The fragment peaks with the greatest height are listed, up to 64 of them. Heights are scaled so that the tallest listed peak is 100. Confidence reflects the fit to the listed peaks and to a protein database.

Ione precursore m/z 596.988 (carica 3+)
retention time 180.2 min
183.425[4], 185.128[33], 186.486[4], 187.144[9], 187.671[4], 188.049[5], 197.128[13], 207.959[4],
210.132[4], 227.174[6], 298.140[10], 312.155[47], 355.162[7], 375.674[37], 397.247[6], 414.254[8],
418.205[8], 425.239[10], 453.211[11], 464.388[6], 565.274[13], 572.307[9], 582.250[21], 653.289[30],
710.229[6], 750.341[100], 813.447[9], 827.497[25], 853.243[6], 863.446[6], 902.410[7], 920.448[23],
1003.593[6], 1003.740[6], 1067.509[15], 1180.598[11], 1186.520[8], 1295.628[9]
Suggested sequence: ALIPVDLFGLPAEYDR [99%]
Molecular formula: C84H129N19O24 | Calculated mass: 1787.9458 Da | Matched intensity: 70% | Backbone bonds with an ion: 9 of 15 | Protein match: DegT/DnrJ/EryC1/StrS family protein (CT1477, Q8KCE5) | Measured neutral mass: 1787.942 Da | Order not shown by the fragments: A1-L2, I3-V5, G9-L10, Y14-R16
Peak assignments:
183.425[4] "?", 185.128[33] "b2", 186.486[4] "?", 187.144[9] "?", 187.671[4] "?", 188.049[5] "?", 197.128[13] "int(PV)", 207.959[4] "?",
210.132[4] "?", 227.174[6] "int(LI)", 298.140[10] "int(PAE)", 312.155[47] "int(PVD)", 355.162[7] "?", 375.674[37] "y6²⁺", 397.247[6] "?", 414.254[8] "?",
418.205[8] "?", 425.239[10] "int(IPVD)", 453.211[11] "y3", 464.388[6] "?", 565.274[13] "?", 572.307[9] "int(PVDLF)", 582.250[21] "y4", 653.289[30] "y5",
710.229[6] "?", 750.341[100] "y6", 813.447[9] "?", 827.497[25] "?", 853.243[6] "?", 863.446[6] "?", 902.410[7] "?", 920.448[23] "y8",
1003.593[6] "?", 1003.740[6] "?", 1067.509[15] "y9", 1180.598[11] "y10", 1186.520[8] "?", 1295.628[9] "y11"

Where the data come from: Sample species: Chlorobaculum tepidum TLS. The sample was digested using trypsin. Fragmentation was carried out by HCD.